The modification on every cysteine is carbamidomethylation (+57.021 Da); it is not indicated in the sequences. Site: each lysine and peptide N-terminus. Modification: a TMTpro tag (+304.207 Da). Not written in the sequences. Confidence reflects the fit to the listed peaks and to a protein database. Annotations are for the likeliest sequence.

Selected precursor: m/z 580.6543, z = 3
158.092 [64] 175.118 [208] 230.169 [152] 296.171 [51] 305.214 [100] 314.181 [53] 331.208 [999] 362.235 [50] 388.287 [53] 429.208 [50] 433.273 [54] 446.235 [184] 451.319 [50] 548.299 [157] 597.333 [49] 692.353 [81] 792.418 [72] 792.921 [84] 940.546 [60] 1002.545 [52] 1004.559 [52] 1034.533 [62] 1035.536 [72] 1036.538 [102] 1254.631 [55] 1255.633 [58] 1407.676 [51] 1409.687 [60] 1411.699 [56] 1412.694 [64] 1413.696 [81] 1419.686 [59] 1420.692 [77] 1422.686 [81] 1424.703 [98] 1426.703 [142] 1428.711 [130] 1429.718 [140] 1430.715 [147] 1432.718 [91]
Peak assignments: y1-17 at 158.092, y1 at 175.118, tag ion at 305.214, y3-17 at 314.181, y3 at 331.208, b1 at 362.235, y4-17 at 429.208, b2 at 433.273, y4 at 446.235, b3 at 548.299, b5 at 692.353
First choice: GADGSP(+15.99)GKDGVR
Confidence: moderate
Neutral mass: 1738.941 Da

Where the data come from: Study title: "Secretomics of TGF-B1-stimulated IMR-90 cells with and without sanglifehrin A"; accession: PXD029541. Taxonomy: Homo sapiens. The sample: strain: IMR-90; material: lung fibroblast culture supernatant (secretome); method: TMT multiplexed, Orbitrap Fusion Lumos; extract: tryptic peptides. The proteins were cleaved with trypsin.